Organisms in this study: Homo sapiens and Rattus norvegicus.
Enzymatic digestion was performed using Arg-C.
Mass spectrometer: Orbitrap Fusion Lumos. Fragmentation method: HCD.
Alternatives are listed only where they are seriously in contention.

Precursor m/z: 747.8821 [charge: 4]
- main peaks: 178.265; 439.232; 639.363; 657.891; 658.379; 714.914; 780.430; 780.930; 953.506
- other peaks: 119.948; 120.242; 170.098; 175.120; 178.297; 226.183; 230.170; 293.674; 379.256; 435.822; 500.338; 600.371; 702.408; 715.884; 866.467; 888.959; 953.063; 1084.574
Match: [+229.1629]-GK[+229.1629]LIEAEDNMNCQMSNITVTYR - 90%
Measured neutral mass: 2987.499 Da
Ion assignments: y(1) at 175.120 | whole tag at 230.170 | y(3) at 439.232 | b(5)^2 at 500.338 | b(7)^2 at 600.371 | b(8)^2 at 657.891 | b(9)^2 at 714.914 | b(10)^2 at 780.430 | b(10)^2+i at 780.930 | y(7) at 866.467 | b(12)^2 at 888.959 | y(8) at 953.506